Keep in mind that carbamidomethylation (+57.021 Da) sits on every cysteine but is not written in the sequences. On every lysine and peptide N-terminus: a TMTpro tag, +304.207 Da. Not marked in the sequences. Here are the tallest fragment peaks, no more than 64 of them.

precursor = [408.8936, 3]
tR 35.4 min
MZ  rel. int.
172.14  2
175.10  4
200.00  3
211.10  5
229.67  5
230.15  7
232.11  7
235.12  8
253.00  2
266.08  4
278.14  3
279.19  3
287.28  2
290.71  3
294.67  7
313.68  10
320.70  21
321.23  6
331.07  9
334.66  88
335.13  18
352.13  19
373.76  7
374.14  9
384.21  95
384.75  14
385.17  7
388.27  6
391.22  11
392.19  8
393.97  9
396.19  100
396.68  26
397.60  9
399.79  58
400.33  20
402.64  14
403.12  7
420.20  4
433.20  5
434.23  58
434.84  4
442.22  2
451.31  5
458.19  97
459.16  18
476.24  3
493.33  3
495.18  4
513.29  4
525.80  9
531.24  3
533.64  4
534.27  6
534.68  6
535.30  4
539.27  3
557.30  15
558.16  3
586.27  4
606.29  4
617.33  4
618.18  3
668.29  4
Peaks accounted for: 175.10 y1; 458.19 y4; 557.30 y5; 396.19 y7^2+; 434.23 b1; 531.24 b2; 668.29 b3; 334.66 b3^2+; 384.21 b4^2+; 525.80 b7^2+; 459.16 y4 M+1; 558.16 y5 M+1
Candidate peptides:
1) EPHVPADR [high]
Modified residues: only the fixed ones | Formula: C47[13C]7H86N14[15N]2O16 | Calculated mass: 1223.6583 Da | Error: +0.5 ppm | Cleavages seen: 5 of 7 | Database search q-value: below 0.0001

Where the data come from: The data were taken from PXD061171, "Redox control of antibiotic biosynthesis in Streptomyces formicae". Sample from Streptomyces formicae. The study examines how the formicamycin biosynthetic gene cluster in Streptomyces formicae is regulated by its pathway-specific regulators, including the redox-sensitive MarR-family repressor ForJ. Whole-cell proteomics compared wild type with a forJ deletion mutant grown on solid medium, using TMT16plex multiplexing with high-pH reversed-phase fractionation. Recorded for this sample: material: whole-cell biomass; medium: SFM agar; time: 5 days growth. Protein cleavage by trypsin. Precursors were fragmented using CID; instrument: Orbitrap Eclipse. MS2 resolution: low (0.5 m/z tolerance).